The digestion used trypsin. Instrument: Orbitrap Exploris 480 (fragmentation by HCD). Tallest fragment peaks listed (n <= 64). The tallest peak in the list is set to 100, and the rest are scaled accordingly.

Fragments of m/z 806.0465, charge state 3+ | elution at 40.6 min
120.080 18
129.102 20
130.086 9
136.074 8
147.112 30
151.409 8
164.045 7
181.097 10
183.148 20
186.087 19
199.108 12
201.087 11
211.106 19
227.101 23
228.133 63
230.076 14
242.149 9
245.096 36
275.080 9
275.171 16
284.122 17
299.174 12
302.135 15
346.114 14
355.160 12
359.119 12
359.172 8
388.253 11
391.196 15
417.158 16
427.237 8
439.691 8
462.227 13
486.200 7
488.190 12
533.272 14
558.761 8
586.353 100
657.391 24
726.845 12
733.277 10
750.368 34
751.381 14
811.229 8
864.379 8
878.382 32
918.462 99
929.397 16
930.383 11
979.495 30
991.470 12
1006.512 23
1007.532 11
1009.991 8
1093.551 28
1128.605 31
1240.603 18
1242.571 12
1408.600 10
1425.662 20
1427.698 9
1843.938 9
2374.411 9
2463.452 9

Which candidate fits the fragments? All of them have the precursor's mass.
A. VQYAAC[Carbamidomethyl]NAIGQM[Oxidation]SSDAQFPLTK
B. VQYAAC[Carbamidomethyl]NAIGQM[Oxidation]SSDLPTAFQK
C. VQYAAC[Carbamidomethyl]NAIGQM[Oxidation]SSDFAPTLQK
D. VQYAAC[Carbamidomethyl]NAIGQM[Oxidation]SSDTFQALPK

VQYAAC[Carbamidomethyl]NAIGQM[Oxidation]SSDFAPTLQK, candidate C.

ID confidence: confident
Fragment matches: y1 at 147.112, y2 at 275.171, y3 at 388.253, y5 at 586.353, y6 at 657.391, y9 at 1006.512, y10 at 1093.551, y11 at 1240.603, y13 at 1425.662, b2 at 228.133, b3 at 391.196, b4 at 462.227, b5 at 533.272, b8 at 878.382, b9 at 991.470, y1-18 at 129.102, y1-17 at 130.086, b2-17 at 211.106, int PT-18 at 181.097, int NA at 186.087, int PT at 199.108, int LQ at 242.149, int C[Carbamidomethyl]N at 275.080, int AC[Carbamidomethyl]N at 346.114, immonium F at 120.080, immonium Y at 136.074